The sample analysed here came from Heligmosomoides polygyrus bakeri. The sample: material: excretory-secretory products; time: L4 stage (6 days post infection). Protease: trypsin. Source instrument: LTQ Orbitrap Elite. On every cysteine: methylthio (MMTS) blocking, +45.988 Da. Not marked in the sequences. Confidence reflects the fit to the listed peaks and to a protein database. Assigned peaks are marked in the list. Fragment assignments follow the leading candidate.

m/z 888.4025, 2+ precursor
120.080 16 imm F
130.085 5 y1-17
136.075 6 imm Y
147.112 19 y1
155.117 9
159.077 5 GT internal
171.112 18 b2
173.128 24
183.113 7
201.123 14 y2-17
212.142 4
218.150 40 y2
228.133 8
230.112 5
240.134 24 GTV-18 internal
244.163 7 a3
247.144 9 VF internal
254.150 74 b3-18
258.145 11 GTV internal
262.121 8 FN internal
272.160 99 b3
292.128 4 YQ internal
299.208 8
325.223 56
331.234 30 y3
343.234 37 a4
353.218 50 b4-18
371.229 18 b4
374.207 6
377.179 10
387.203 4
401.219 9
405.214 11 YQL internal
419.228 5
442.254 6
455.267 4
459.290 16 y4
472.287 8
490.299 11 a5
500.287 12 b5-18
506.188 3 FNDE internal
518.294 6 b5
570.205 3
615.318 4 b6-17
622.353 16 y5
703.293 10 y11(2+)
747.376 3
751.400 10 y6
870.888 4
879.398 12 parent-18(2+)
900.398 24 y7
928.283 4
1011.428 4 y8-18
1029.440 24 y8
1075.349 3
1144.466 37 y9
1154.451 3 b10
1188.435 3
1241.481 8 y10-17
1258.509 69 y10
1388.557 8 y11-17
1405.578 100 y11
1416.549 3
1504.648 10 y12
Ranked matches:
1) LGTVFNDECQ[+0.9840]YQLAK, probability 99%
Mods: deamidation on Q10
Elemental formula: C77H118N18O26S2
Calculated mass: 1774.7906 Da
Error: -0.1 ppm
Explained intensity: 82%
Backbone bonds with an ion: 13 of 14
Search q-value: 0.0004